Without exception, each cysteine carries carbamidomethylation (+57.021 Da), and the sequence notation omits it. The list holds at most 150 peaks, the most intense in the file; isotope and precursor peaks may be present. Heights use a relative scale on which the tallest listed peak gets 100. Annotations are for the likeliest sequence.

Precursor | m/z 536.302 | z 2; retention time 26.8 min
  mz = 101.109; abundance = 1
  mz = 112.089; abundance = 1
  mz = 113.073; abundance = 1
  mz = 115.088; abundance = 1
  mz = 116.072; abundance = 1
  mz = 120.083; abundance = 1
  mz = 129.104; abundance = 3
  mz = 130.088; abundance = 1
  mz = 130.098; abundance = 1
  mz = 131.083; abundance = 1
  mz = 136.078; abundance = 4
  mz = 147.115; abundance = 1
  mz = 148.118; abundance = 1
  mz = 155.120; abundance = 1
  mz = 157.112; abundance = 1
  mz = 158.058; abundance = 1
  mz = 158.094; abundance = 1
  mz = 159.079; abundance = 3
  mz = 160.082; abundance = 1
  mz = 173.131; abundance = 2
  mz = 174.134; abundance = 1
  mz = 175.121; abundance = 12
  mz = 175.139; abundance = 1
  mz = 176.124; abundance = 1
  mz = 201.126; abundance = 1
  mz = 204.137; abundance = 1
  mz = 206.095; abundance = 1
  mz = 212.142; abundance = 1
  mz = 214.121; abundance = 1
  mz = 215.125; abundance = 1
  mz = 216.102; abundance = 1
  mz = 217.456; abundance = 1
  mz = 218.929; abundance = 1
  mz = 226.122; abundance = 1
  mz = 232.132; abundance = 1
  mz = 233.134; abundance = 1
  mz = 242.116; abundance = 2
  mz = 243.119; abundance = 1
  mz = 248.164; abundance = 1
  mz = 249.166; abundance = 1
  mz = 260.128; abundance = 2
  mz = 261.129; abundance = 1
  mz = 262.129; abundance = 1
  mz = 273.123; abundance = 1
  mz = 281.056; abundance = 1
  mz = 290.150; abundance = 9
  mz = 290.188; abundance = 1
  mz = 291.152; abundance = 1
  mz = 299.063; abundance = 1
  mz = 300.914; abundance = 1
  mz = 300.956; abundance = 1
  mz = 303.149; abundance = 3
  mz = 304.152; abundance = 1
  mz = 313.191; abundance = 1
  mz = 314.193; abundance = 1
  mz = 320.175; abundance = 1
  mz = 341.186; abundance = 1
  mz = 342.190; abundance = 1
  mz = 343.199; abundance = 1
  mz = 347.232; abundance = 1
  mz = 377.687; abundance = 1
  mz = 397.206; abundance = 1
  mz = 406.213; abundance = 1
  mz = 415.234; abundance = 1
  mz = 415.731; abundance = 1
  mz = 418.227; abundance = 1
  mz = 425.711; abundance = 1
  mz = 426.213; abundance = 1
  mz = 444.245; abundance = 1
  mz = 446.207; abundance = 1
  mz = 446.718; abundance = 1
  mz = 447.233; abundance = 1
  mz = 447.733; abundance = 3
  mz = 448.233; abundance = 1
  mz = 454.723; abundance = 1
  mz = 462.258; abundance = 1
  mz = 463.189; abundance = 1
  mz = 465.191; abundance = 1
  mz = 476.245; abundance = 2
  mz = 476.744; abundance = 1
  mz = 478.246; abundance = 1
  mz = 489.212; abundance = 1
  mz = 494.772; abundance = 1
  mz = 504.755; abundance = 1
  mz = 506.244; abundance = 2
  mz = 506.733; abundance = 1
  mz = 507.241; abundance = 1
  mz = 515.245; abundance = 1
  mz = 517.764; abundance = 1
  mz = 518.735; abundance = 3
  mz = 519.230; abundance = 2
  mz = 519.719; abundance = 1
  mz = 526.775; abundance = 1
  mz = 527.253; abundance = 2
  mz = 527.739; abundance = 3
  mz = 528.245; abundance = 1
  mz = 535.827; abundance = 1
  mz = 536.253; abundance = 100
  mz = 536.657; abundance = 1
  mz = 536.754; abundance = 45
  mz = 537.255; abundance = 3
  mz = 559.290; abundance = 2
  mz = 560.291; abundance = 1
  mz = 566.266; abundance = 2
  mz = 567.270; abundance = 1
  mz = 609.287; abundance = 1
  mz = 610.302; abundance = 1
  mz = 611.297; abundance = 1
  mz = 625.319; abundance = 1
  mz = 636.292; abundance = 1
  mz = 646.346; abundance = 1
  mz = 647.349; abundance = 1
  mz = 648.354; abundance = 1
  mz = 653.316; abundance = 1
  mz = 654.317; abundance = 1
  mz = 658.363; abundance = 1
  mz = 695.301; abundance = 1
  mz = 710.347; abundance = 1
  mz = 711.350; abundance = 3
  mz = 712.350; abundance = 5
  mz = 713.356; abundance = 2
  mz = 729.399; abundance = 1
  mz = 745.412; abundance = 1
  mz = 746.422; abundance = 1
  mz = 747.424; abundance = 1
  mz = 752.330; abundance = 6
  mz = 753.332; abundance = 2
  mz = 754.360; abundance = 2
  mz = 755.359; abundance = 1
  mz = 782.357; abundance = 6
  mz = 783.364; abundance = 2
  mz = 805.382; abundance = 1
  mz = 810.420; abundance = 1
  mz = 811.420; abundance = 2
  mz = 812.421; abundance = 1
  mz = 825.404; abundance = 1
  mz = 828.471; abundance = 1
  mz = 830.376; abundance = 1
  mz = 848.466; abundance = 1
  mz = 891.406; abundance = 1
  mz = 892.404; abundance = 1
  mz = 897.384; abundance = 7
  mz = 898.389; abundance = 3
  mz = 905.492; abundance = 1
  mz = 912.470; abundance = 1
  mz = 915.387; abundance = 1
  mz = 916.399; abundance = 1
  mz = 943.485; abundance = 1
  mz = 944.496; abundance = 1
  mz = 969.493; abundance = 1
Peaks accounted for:
* 175.121 = y1 +R
* 559.290 = y5
* 658.363 = y6 +V
* 729.399 = y7 +A
* 828.471 = y8 +V
* 943.485 = y9 +D
* 343.199 = b3 +KDV
* 157.112 = y1-H2O
* 158.094 = y1-NH3
* 226.122 = b2-H2O
* 101.109 = a1
* 112.089 = immonium R-NH3
* 176.124 = y1 isotope
* 560.291 = y5 isotope
* 944.496 = y9 isotope
Match: KDVAVPGTER
Posterior probability: 0.99
PTMs: none
Formula: C45H78N14O16
Explained intensity: 7%
Cleavages seen: 6 of 9
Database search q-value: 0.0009
Protein match: Aspartyl/glutamyl-tRNA(Asn/Gln) amidotransferase subunit C (gatC, A0AAW9JYV2)
Protein positions: 64-73
Organism: Carnobacterium maltaromaticum
Measured neutral mass: 1070.589 Da
Order not shown by the fragments: P6-E9
Probable co-eluting peptide: YRGEFEDR/2 at m/z 536.25, with y2 290.150, b2 320.175, b4 506.244, y4 566.266, b5 653.316, y6 752.330, b6 782.357, b7 897.384

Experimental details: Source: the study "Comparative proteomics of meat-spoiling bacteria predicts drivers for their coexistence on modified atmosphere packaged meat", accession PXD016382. Sample details: material: bacterial cells; medium: meat simulation medium; time: exponential growth phase. Proteins were cut into peptides with trypsin. Tandem mass spectra were obtained on Q Exactive HF-X by means of HCD fragmentation.